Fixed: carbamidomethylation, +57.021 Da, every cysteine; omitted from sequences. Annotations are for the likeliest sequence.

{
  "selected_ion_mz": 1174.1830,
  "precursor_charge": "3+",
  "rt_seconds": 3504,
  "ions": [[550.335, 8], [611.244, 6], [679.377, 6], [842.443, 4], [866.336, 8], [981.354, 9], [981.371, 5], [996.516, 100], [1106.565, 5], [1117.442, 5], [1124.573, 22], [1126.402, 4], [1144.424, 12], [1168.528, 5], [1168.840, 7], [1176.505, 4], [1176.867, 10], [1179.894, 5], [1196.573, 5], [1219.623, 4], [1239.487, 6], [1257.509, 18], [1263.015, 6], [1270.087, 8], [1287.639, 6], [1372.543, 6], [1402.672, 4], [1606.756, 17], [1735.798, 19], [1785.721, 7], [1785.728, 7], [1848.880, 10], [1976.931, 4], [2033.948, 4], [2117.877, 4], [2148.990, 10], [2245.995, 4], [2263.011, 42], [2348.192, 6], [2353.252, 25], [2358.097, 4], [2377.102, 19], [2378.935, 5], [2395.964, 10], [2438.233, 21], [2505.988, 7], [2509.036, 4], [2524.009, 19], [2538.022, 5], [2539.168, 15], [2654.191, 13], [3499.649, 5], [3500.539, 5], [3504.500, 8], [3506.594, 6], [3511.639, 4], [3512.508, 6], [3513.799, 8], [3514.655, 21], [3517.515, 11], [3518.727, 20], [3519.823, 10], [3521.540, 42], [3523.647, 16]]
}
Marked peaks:
- 550.34: y4+
- 679.38: y5+
- 842.44: y6+
- 996.52: y8+
- 1124.57: y9+
- 1287.64: y10+
- 1402.67: y11+
- 1606.76: y13+
- 1735.80: y14+
- 1848.88: y15+
- 1976.93: y16+
- 2033.95: y17+
- 2148.99: y18+
- 2377.10: y20+
- 866.34: b7+
- 981.35: b8+
- 1144.42: b9+
- 1257.51: b10+
- 1372.54: b11+
- 1785.72: b15+
- 1106.57: y9-H2O+
- 2246.00: y19-H2O+
- 1239.49: b10-H2O+
- 2378.94: b20-H2O+
Likeliest peptide: ESFSNDWDYIDN[Deamidated]GQIEGFDYQPGYEYVLR
Certainty: 75%
Next best: ESFSNDWDYIDNGQIEGFDYQPGYEYVLR as its M+1 isotope, probability 15%; ESFSNDWDYIDNGQ[Deamidated]IEGFDYQPGYEYVLR, probability 5%
Protein: DUF4377 domain-containing protein (D1632_13640, A0A3M7LC77) | Location: 14-42 | Precursor neutral mass: 3519.527 Da

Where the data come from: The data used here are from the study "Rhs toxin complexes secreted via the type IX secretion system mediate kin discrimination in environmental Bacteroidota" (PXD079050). organism=Chryseobacterium nematophagum. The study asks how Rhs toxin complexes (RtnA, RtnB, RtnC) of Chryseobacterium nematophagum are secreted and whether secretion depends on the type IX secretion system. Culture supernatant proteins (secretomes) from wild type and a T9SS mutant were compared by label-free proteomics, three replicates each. Sample details: material: culture supernatant (secreted proteins); time: overnight culture; extract: TCA precipitation. enzyme=trypsin. Recorded on timsTOF HT.